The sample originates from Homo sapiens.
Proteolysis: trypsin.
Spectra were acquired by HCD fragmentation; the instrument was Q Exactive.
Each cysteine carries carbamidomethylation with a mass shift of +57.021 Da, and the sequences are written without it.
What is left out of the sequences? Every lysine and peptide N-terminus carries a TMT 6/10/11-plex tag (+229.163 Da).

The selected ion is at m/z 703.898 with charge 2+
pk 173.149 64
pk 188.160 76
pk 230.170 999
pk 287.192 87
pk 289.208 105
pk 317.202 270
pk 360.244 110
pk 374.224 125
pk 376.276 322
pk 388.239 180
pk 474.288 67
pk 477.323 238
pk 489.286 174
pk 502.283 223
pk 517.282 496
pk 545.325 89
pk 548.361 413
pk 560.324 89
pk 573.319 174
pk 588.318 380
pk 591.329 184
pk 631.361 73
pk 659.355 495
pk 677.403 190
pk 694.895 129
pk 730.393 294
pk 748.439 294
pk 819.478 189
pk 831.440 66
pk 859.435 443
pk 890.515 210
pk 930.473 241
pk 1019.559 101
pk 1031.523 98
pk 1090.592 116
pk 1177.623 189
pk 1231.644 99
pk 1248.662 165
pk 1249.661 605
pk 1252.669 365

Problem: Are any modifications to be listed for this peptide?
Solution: No, none.

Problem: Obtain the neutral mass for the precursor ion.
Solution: The neutral mass is 1405.781 Da, from (m/z − 1.00728) × 2.

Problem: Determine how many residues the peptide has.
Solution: 10 residues in total.

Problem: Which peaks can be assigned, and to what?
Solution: y1 (376.276) | y2 (477.323) | y3 (548.361) | y4 (677.403) | y5 (748.439) | y6 (819.478) | y7 (890.515) | y8 (1019.559) | y9 (1090.592) | b1 (317.202) | b2 (388.239) | b3 (517.282) | b4 (588.318) | b5 (659.355) | b6 (730.393) | b7 (859.435) | b8 (930.473) | b9 (1031.523) | a1 (289.208) | a2 (360.244) | a3 (489.286) | a4 (560.324) | a5 (631.361) | a7 (831.440) | precursor-H2O^2+ (694.895) | intact tag (230.170)

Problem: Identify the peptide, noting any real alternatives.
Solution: SAEAAAEATK (high)

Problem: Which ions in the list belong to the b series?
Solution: b1, b2, b3, b4, b5, b6, b7, b8 and b9.